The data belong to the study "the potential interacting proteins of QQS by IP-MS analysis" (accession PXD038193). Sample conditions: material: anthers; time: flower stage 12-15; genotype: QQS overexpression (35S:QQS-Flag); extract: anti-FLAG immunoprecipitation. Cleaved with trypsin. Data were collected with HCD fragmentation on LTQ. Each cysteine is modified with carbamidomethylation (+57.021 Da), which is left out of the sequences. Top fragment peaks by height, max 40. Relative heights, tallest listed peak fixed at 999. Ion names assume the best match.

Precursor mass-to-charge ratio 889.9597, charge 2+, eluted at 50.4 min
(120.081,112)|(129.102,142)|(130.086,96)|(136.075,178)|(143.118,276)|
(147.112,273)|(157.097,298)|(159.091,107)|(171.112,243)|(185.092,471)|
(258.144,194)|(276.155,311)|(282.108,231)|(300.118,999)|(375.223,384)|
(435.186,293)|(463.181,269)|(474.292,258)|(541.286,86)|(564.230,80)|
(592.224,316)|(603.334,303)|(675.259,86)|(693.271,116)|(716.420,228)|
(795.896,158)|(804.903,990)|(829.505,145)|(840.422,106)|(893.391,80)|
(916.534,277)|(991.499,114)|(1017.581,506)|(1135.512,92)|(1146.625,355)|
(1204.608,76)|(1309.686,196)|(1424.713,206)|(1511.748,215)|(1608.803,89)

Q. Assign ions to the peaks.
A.
147.112,y1 +K
276.155,y2 +E
375.223,y3 +V
474.292,y4 +V
603.334,y5 +E
716.420,y6 +I
829.505,y7 +L
916.534,y8 +S
1017.581,y9 +T
1146.625,y10 +E
1309.686,y11 +Y
1424.713,y12 +D
1511.748,y13 +S
1608.803,y14 +P
804.903,y14^2
840.422,y15^2 +A
171.112,b2 +VA
129.102,y1-H2O
130.086,y1-NH3
258.144,y2-H2O
795.896,y14-H2O^2
143.118,a2
157.097,internal-PS-CO
185.092,internal-PS
282.108,internal-PSD-H2O
300.118,internal-PSD
463.181,internal-PSDY
592.224,internal-PSDYE
693.271,internal-PSDYET
136.075,Imm-Y

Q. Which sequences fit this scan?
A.
* VAPSDYETSLIEVVEK, 0.99

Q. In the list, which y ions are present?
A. y1, y2, y3, y4, y5, y6, y7, y8, y9, y10, y11, y12, y13, y14 and y15.

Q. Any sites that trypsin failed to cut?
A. None.

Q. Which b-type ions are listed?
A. b2.

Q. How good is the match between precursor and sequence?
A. The theoretical value, m/z 889.9566, yields a relative error of +3.5 ppm.